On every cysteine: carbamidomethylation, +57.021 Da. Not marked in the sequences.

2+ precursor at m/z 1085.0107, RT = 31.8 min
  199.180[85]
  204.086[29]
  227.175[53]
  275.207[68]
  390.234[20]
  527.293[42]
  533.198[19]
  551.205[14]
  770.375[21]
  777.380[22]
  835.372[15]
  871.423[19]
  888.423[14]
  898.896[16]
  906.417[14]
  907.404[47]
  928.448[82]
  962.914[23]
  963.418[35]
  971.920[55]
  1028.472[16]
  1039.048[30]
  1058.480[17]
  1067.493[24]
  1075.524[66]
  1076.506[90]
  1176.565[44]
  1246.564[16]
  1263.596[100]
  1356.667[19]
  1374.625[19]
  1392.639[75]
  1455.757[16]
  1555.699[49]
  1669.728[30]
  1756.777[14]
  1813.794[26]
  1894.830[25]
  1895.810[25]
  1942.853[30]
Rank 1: IIEGSNYESTFGTNEHDKK
Chance of being right: 0.99
Mass error: +2.1 ppm | Matched intensity: 87% | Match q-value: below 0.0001 | Order not shown by the fragments: N14-E15
What each peak is: 1263.60 y11 | 1076.51 parent-NH3++ | 199.18 a2 | 928.45 y8 | 1392.64 y12 | 275.21 y2 | 1075.52 y9 | 971.92 y17++ | 227.18 b2 | 1555.70 y13 | 907.40 y16++ | 1176.57 y10 | 527.29 y4 | 963.42 y17-NH3++ | 1669.73 y14 | 1942.85 y17 | 1813.79 y16 | 1894.83 b17 | 962.91 y17-H2O++ | 777.38 b7 | 770.38 y6 | 390.23 y3 | 871.42 y7 | 1374.63 y12-H2O | 1058.48 y9-NH3 | 1246.56 y11-NH3 | 1028.47 y18++ | 898.90 y16-NH3++ | 835.37 y14++ | 906.42 b8 | 1756.78 y15

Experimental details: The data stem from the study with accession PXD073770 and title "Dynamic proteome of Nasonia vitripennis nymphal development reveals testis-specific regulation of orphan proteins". Sample origin: Nasonia vitripennis. Enzymatic digestion was performed using trypsin. The experiment used Q Exactive HF as its mass spectrometer.